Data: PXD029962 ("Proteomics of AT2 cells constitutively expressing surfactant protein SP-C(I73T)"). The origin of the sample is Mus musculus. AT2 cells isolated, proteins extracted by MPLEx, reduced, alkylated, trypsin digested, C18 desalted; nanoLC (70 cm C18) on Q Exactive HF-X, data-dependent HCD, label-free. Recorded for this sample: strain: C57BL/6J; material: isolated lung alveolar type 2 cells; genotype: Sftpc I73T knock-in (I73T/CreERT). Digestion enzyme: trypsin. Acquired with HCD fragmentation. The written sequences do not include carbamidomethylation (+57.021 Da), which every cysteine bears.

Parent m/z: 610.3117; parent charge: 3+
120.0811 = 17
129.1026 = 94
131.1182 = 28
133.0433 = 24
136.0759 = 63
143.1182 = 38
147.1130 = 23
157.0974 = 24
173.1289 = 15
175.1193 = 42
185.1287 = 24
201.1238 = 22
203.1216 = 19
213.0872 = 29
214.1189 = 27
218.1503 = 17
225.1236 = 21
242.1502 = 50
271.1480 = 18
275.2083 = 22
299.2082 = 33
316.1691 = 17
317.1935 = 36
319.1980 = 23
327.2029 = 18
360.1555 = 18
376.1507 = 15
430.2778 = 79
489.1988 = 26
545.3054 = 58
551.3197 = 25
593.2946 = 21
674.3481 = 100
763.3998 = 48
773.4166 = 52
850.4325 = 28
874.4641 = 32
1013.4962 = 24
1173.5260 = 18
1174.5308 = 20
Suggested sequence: IQLAMVCYSPDFEKK
Posterior probability: 90%
Elemental formula: C82H129N19O24S2 | Theoretical neutral mass: 1827.8899 Da | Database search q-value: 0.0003 | From protein: Glutathione S-transferase Mu 2 (Gstm2, P15626) | Protein positions: 109-123 | Protein's organism: Mus musculus | Measured neutral mass: 1827.913 Da
Ion assignments:
147.1130 → y1
275.2083 → y2
551.3197 → y4
763.3998 → y6
850.4325 → y7
1013.4962 → y8
1173.5260 → y9
242.1502 → b2
129.1026 → y1-H2O
225.1236 → b2-NH3
316.1691 → int. LAM
360.1555 → int. PDF
489.1988 → int. PDFE
120.0811 → imm(F)
133.0433 → imm(C(cam))
136.0759 → imm(Y)
1174.5308 → y9 iso1